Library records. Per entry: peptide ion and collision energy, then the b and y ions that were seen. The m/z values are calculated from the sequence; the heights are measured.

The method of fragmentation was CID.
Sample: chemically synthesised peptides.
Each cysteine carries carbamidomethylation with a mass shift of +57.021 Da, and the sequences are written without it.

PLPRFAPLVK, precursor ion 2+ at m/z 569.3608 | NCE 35
211.144	12	b2
246.181	13	y2
308.197	1	b3
341.705	6	b6(2+)
359.265	3	y3
390.232	17	b7(2+)
446.774	26	b8(2+)
456.318	44	y4
464.298	59	b4
496.308	21	b9(2+)
520.834	7	y9(2+)
527.355	9	y5
611.366	9	b5
674.424	5	y6
682.404	46	b6
779.456	5	b7
892.540	80	b8
927.577	46	y8
991.609	100	b9
1040.661	2	y9

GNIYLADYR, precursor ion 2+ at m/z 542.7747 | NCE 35
172.072	13	b2
175.119	1	y1
285.156	28	b3
338.182	19	y2
448.219	22	b4
453.209	28	y3
457.243	16	y7(2+)
524.246	74	y4
561.303	33	b5
632.340	16	b6
637.330	69	y5
747.367	9	b7
800.394	100	y6
910.430	3	b8
913.478	13	y7

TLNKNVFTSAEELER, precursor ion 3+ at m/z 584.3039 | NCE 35
175.119	6	y1
215.139	11	b2
286.164	1	b5(2+)
304.162	27	y2
329.182	4	b3
335.698	2	b6(2+)
338.169	4	y5(2+)
373.688	4	y6(2+)
409.232	15	b7(2+)
417.246	43	y3
457.277	4	b4
459.756	23	b8(2+)
467.727	24	y8(2+)
503.272	17	b9(2+)
538.790	50	b10(2+)
541.262	15	y9(2+)
546.288	39	y4
571.320	4	b5
603.312	33	b11(2+)
667.833	38	b12(2+)
670.388	25	b6
675.331	100	y5
711.865	2	y12(2+)
724.375	38	b13(2+)
746.368	37	y6
768.886	60	y13(2+)
788.896	30	b14(2+)
817.457	23	b7
833.400	37	y7
918.504	11	b8
934.448	27	y8
1005.536	2	b9
1076.573	4	b10
1081.516	1	y9

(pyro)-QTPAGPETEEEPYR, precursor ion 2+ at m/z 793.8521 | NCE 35
310.140	2	b3
381.177	4	b4
435.235	32	y3
438.198	3	b5
535.251	1	b6
564.278	14	y4
575.257	4	y9(2+)
603.767	15	y10(2+)
664.294	7	b7
687.812	100	y12(2+)
693.320	10	y5
765.341	7	b8
822.363	10	y6
894.384	5	b9
923.411	7	y7
1023.427	7	b10
1149.506	7	y9
1152.469	19	b11
1206.527	11	y10
1412.585	4	b13

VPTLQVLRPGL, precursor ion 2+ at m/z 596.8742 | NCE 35
197.128	3	b2
286.176	60	y3
298.176	5	b3
391.748	5	y7(2+)
411.260	10	b4
442.277	42	y4
448.290	2	y8(2+)
454.290	17	b8(2+)
498.814	5	y9(2+)
502.816	16	b9(2+)
531.327	59	b10(2+)
539.319	61	b5
547.340	99	y10(2+)
555.361	39	y5
638.387	13	b6
654.430	39	y6
751.471	20	b7
782.488	60	y7
895.572	20	y8
907.572	100	b8
996.620	26	y9
1061.647	4	b10
1093.673	3	y10

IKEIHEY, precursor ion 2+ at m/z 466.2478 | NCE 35
182.081	14	y1
242.186	19	b2
311.124	7	y2
371.229	13	b3
375.711	38	b6(2+)
409.706	51	y6(2+)
448.183	46	y3
484.313	7	b4
561.267	17	y4
621.372	31	b5
690.309	100	y5
750.414	17	b6
818.404	16	y6

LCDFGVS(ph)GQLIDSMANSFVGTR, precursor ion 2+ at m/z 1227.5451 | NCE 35
389.149	5	b3
432.257	12	y4
536.217	4	b4
579.325	15	y5
593.239	3	b5
666.357	26	y6
692.307	11	b6
705.856	2	y13(2+)
769.885	2	y14(2+)
780.400	37	y7
798.396	2	y15(2+)
851.437	49	y8
859.306	2	b7
881.895	2	y16(2+)
916.327	2	b8
931.429	2	y17(2+)
959.940	3	y18(2+)
982.477	14	y9
1033.474	25	y19(2+)
1044.386	4	b9
1069.510	62	y10
1090.988	3	y20(2+)
1157.470	5	b10
1171.003	39	y21(2+)
1184.536	100	y11
1270.554	5	b11
1297.620	39	y12
1385.581	9	b12
1410.705	30	y13
1472.613	2	b13
1538.763	4	y14
1595.785	10	y15
1603.653	2	b14
1674.690	3	b15
1762.783	13	y16
1788.733	3	b16
1861.851	3	y17
1875.765	1	b17
1918.873	6	y18